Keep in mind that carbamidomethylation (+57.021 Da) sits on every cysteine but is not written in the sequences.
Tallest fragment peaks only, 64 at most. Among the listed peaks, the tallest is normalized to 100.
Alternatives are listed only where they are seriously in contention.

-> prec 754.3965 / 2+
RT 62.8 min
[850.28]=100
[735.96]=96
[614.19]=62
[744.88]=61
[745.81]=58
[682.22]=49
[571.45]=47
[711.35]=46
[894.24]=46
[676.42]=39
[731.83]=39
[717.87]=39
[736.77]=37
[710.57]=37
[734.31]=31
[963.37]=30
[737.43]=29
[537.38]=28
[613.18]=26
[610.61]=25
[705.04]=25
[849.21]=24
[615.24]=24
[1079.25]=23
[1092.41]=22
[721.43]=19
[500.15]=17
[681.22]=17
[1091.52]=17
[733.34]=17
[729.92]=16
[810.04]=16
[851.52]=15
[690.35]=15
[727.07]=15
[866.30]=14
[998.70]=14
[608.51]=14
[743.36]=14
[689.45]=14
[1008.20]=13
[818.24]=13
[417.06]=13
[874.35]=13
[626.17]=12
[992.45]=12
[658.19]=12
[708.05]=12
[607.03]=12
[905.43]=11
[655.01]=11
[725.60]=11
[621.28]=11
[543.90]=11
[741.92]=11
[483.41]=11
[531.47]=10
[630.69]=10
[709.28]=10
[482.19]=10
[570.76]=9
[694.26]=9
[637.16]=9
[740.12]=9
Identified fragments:
500.15 → y4
614.19 → y5 +N
850.28 → y7 +VH
963.37 → y8 +L
1091.52 → y9 +Q
676.42 → y11(2+) +ME
417.06 → b4
658.19 → b6 +QL
894.24 → b8 +VH
482.19 → y8(2+) or y4-18
615.24 → y5 iso1
Likeliest peptide: VGMEQLVHNATFR[+6.0201], 99%
Theoretical neutral mass: 1506.7709 Da
Matched intensity: 24%
Backbone bonds with an ion: 6 of 12
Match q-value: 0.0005
Protein match: FH1/FH2 domain-containing protein 1 (Fhod1, Q6P9Q4)
Precursor neutral mass: 1506.778 Da
Order not fixed by the main ion series: V1-G2, M3-E4, V7-H8, A10-R13

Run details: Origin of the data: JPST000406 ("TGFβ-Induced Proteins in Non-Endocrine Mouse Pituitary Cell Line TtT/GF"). Source organism: Mus musculus. Sample details: strain: TtT/GF; material: cultured cells; silac mix: vehicle (light) and SB431542 TGFβ receptor I inhibitor (heavy); fraction: fraction 15. Digestion was done with trypsin. Instrument for these spectra: LTQ Orbitrap. Low-resolution MS/MS; allow 0.5 m/z on fragment masses.